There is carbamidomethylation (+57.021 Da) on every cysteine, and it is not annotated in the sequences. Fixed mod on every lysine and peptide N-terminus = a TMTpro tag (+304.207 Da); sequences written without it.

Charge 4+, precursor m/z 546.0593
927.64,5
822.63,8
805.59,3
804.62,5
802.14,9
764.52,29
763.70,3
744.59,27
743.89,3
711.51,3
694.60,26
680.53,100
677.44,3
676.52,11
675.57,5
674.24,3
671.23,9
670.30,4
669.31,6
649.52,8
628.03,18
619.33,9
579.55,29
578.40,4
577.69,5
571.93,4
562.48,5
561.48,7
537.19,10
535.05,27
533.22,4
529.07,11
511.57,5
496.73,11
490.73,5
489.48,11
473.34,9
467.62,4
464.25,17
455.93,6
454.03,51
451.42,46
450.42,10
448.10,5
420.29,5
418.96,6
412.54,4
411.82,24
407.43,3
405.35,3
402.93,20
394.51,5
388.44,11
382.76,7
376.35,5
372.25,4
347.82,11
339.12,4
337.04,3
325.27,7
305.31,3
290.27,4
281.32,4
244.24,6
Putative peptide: ALCDYKQDQK
ID confidence: 0.99
Other candidates: nothing close
Modified residues: only the fixed ones
Theoretical neutral mass: 2180.2081 Da
Share of listed intensity explained: 55%
Cleavages seen: 9 of 9
Species: Homo sapiens
Neutral mass: 2180.208 Da
Residues the ladder does not order: none
Identified fragments:
347.82	y(3)^2+
376.35	b(1)
411.82	y(4)^2+
451.42	y(1)
464.25	b(5)^2+
489.48	b(2)
561.48	y(2)-H2O
579.55	y(2)
628.03	y(5)^2+
649.52	b(3)
676.52	y(3)-H2O
677.44	y(3)-H2O iso1
680.53	b(6)^2+
694.60	y(3)
744.59	b(7)^2+
764.52	b(4)
802.14	b(8)^2+
804.62	y(4)-H2O
822.63	y(4)
927.64	b(5)

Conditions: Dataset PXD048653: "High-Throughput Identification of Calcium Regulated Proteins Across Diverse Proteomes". The sample originates from Homo sapiens. Sample conditions: strain: HEK293T; material: cell lysate, soluble fraction after heating; treatment: thermal gradient 42-62 °C (PISA). Protease used: trypsin. MS2 spectra: CID, acquired on Orbitrap Eclipse. The fragment scans are low resolution (about ±0.5 m/z).